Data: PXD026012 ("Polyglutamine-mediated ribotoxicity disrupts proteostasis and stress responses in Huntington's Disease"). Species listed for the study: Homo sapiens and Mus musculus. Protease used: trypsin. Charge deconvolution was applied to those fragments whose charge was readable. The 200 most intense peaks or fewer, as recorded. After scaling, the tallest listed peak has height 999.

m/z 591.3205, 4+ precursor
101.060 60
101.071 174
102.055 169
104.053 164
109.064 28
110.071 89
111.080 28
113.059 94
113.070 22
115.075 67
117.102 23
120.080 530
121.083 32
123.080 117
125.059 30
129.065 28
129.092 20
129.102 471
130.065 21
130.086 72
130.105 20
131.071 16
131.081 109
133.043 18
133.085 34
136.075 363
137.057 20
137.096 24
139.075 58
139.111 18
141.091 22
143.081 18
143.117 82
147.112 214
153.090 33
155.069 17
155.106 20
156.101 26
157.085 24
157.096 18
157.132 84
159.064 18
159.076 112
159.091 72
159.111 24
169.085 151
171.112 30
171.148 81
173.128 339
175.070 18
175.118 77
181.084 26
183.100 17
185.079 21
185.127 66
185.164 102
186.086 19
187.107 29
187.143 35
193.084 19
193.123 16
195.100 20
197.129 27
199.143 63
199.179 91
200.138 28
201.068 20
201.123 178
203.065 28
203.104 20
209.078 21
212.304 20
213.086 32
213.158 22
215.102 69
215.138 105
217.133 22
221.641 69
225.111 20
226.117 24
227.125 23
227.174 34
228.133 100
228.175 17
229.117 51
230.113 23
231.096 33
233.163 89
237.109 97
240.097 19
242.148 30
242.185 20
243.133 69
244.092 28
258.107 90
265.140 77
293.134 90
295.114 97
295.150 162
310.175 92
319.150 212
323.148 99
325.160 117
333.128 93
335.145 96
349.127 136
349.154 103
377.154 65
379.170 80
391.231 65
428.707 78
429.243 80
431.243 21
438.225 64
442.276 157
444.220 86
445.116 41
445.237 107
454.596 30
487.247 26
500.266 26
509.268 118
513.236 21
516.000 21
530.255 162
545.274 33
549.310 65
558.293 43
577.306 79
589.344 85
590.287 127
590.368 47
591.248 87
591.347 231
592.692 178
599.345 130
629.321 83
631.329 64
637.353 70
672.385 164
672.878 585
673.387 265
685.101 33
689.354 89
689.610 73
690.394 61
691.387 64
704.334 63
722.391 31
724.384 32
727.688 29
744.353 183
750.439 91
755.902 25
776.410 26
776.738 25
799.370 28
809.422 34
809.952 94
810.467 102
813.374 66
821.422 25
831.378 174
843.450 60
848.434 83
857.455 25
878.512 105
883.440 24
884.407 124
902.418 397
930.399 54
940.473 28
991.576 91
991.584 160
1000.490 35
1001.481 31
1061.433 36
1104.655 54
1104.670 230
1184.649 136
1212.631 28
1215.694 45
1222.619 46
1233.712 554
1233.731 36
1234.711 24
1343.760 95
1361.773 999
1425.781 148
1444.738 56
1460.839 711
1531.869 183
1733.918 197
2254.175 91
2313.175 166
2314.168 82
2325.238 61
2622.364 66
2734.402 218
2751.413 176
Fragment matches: 101.071 immonium Q, 102.055 immonium E, 129.102 y(1)-H2O, 130.086 y(1)-NH3, 130.105 y(1)-H2O isotope, 131.081 a(2), 136.075 immonium Y, 143.117 int. AV-CO, 147.112 y(1), 159.076 b(2), 171.112 int. AV, 175.070 int. DS-CO, 187.107 int. VD-CO, 199.179 int. LL-CO, 200.138 int. KA, 203.065 int. DS, 215.102 int. VD, 215.138 int. EL-CO, 227.174 int. LL, 228.133 int. QV, 230.113 int. QE-CO, 240.097 int. QE-H2O, 242.148 int. LQ, 242.185 int. LK, 243.133 int. EL, 244.092 int. DQ, 258.107 int. QE, 310.175 y(2), 431.243 y(7)-NH3++, 438.225 y(3), 454.596 y(11)+++, 509.268 y(4), 513.236 b(5)-NH3, 530.255 b(5), 629.321 b(6), 637.353 y(5), 672.385 y(11)-H2O++, 672.878 y(11)-NH3++, 744.353 b(7), 750.439 y(6), 809.952 y(14)++, 813.374 b(8)-H2O, 831.378 b(8), 878.512 y(7), 884.407 b(9)-H2O, 902.418 b(9), 991.584 y(8), 1001.481 b(10), 1104.670 y(9), 1215.694 y(10)-H2O, 1233.712 y(10), 1234.711 y(10) isotope, 1343.760 y(11)-H2O, 1361.773 y(11), 1460.839 y(12), 1531.869 y(13), 1733.918 y(15)
What it could be:
#1 ASKDQVDSAVQELLQLKAQYK [99%]
Modified residues: none
Elemental formula: C103H172N28O35
Theoretical neutral mass: 2361.2540 Da
Mass error: -0.5 ppm
Matched intensity: 46%
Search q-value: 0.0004
Neutral mass: 2361.253 Da
Order not shown by the fragments: A1-S2, K3-Q5